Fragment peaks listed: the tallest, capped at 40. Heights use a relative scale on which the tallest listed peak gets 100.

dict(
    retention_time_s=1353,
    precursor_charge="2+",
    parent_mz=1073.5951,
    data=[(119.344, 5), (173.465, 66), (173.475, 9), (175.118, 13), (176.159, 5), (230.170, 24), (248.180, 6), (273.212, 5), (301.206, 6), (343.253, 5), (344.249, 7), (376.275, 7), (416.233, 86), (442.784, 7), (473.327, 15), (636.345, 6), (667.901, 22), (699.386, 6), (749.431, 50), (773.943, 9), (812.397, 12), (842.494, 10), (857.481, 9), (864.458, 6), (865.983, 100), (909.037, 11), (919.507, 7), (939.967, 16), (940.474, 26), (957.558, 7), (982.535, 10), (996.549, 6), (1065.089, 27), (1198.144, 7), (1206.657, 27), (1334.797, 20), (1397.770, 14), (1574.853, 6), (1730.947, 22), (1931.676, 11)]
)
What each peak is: {"175.118": "y_1", "230.170": "tag ion", "273.212": "a_1", "301.206": "b_1", "416.233": "b_2", "636.345": "y_6", "667.901": "y_10(2+)", "699.386": "b_9(2+)", "749.431": "y_7", "773.943": "y_12(2+)", "812.397": "b_6", "864.458": "y_8", "865.983": "y_14(2+)", "1065.089": "prec-NH3(2+)", "1334.797": "y_10", "1397.770": "b_9", "1730.947": "y_14"}
Best hit: [TMT6plex]-ADPSPDK[TMT6plex]IDLGIGAYR
Confidence in the match: high, 99%
Theoretical neutral mass: 2145.1836 Da
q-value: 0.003
Protein match: Aspartate aminotransferase (CTHT_0031520, G0S4M3)
Residues: 63-78
Precursor neutral mass: 2145.176 Da
Residues whose order the peaks leave open: P3-S4, P5-D6, K7-I8, G11-Y15

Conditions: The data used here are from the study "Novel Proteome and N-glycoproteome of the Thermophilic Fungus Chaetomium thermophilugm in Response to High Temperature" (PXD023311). Derived from Thermochaetoides thermophila. Sample details: strain: CGMCC 3.17990; material: mycelium; medium: CCM medium; time: 3 days growth; temperature: 30, 50 and 55 °C mixed in one TMT set; fraction: 2. Cleavage enzyme: trypsin. Data were collected with HCD fragmentation on Q Exactive Plus.